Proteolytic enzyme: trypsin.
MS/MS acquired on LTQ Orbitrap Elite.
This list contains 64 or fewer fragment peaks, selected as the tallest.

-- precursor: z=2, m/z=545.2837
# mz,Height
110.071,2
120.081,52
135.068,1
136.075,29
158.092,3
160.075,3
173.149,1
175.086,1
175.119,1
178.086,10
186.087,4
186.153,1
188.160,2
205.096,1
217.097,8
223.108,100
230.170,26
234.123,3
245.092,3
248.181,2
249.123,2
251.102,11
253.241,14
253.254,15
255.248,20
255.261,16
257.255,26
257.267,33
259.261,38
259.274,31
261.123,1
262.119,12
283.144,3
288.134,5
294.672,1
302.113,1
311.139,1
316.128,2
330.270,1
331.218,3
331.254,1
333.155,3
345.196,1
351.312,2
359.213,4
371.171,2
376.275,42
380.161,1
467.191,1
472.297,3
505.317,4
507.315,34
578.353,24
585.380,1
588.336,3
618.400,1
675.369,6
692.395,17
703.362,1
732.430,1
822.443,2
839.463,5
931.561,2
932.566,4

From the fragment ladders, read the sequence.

Precursor: m/z 545.2837; charge: 2+; neutral mass: 1088.553 Da.

We read the y series from the C-terminus, starting from water plus a proton (19.018):
y1 376.275: +357.257 = K(+229.16)
y2 507.315: +131.040 = M
y3 578.353: +71.038 = A
y4 692.395: +114.042 = N
y5 839.463: +147.068 = F
Delta (MH+ - last y): 250.10 = tentatively S + Y, order unknown

That gives (250.10 Da)FNAMK[TMT6plex]; these steps do not settle the rest.

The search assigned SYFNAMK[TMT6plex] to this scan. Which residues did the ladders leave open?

SY weighs 250.095, for the gap of 250.10.
Total: 1088.553 Da calculated, 1088.553 Da from the precursor.

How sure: 98%
Ions assigned: F immonium = 120.081, Y immonium = 136.075, NA-28 internal = 158.092, NA internal = 186.087, a2 = 223.108, whole tag = 230.170, FN-28 internal = 234.123, b2 = 251.102, FN internal = 262.119, YF-28 internal = 283.144, YF internal = 311.139, FNA internal = 333.155, y1 = 376.275, b3-18 = 380.161, y2 = 507.315, y3 = 578.353, y4-17 = 675.369, y4 = 692.395, y5-17 = 822.443, y5 = 839.463